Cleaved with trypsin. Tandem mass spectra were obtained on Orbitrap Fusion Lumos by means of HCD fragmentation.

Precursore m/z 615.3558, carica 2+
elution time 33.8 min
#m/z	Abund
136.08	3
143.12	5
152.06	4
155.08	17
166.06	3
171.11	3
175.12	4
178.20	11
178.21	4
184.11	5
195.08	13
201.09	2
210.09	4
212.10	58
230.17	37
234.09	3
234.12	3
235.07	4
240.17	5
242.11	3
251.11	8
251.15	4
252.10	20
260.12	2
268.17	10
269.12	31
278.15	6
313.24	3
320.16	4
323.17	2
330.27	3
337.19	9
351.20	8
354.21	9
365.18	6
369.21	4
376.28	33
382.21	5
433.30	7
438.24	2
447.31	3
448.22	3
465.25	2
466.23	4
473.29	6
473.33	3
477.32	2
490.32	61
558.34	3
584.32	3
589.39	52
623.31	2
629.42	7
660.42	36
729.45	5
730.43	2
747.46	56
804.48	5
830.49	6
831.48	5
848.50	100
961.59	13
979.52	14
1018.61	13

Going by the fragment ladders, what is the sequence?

Precursor m/z 615.3558, charge 2+, neutral mass 1228.697 Da.

y ions, from the C-terminus, starting at water plus a proton (19.018):
y1 376.28: +357.26 = K(+229.16)
y2 490.32: +114.04 = N
y3 589.39: +99.07 = V
y4 660.42: +71.03 = A
y5 747.46: +87.04 = S
y6 848.50: +101.04 = T
y7 961.59: +113.09 = L/I
y8 1018.61: +57.02 = G
From the last y ion to the intact peptide (MH+): 211.09 = possibly N + P

Take a proton (1.007) as the start and read the b series from the N-terminus:
b2 212.10: +211.09 = possibly N + P
b3 269.12: +57.02 = G
b4 382.21: +113.09 = L/I

Reading, N- to C-terminus: [gap 211.09]GLTSAVNK(+229.16) (unresolved stretches are given as masses). Read L as L or I.

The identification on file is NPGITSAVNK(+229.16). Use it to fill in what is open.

- NP: calculated 211.096, observed 211.09
The peptide's calculated mass is 1228.698 Da.

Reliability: 99%
Explained peaks: 376.28 = y1, 490.32 = y2, 589.39 = y3, 660.42 = y4, 747.46 = y5, 848.50 = y6, 961.59 = y7, 1018.61 = y8, 558.34 = y9++, 212.10 = b2, 269.12 = b3, 382.21 = b4, 473.29 = y2-NH3, 729.45 = y5-H2O, 730.43 = y5-NH3, 830.49 = y6-H2O, 831.48 = y6-NH3, 195.08 = b2-NH3, 251.11 = b3-H2O, 252.10 = b3-NH3, 365.18 = b4-NH3, 465.25 = b5-H2O, 466.23 = b5-NH3, 623.31 = b7-H2O, 184.11 = a2, 354.21 = a4, 143.12 = int(GI-CO), 155.08 = int(PG), 171.11 = int(GI), 242.11 = int(TSA-H2O), 260.12 = int(TSA), 268.17 = int(PGI), 369.21 = int(PGIT), 230.17 = tag ion